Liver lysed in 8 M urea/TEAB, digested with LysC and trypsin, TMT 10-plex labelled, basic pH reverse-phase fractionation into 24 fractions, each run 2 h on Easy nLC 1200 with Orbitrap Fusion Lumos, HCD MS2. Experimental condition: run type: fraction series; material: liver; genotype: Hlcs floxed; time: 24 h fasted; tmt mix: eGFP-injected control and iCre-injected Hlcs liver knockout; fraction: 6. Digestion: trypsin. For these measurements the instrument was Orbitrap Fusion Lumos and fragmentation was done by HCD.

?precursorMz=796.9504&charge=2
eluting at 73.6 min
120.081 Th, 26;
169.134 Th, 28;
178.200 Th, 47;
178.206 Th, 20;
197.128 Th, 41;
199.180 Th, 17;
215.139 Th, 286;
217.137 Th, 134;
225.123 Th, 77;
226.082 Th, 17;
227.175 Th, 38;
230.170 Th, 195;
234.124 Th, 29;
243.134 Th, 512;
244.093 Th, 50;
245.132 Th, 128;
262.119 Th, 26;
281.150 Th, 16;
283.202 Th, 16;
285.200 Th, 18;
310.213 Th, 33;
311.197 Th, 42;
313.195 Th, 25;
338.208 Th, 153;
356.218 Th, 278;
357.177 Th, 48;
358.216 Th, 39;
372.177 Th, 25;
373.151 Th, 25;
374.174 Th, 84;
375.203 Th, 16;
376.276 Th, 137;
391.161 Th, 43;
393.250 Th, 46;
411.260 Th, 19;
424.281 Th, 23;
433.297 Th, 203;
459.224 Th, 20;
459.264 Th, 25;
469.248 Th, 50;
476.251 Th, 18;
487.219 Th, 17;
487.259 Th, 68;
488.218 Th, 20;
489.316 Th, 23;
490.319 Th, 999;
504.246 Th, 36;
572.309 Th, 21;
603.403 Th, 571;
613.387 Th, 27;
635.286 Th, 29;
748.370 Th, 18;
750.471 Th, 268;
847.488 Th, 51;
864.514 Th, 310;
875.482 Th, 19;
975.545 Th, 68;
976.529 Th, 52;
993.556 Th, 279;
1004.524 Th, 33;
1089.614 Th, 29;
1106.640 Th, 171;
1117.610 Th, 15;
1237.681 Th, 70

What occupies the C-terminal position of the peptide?
K, that is, lysine.

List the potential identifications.
ELLMLENFIGGK[TMT6plex], 0.99

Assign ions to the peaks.
y3: 490.319
y4: 603.403
b2: 243.134
y6: 864.514
a2: 215.139
y7: 993.556
b3: 356.218
y5: 750.471
y2: 433.297
whole tag: 230.170
y8: 1106.640
b3-18: 338.208
y1: 376.276
internal-LM-28: 217.137
internal-LM: 245.132
internal-MLE: 374.174
b2-18: 225.123
y9: 1237.681
y7-18: 975.545
b4: 487.259
y7-17: 976.529
y6-17: 847.488
b4-18: 469.248
internal-EN: 244.093
internal-LEN: 357.177
internal-ENF: 391.161
internal-LLM: 358.216
internal-LL: 227.175
internal-LENF: 504.246
internal-NF-28: 234.124
y8-17: 1089.614
F immonium: 120.081
internal-NF: 262.119
internal-ENF-18: 373.151
a4: 459.264
internal-MLEN: 488.218
internal-EN-18: 226.082
internal-LL-28: 199.180
internal-NFI: 375.203

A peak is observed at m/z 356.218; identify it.
The ion b3 gives the peak at m/z 356.218; it corresponds to the first 3 residues (ELL), charge 1+.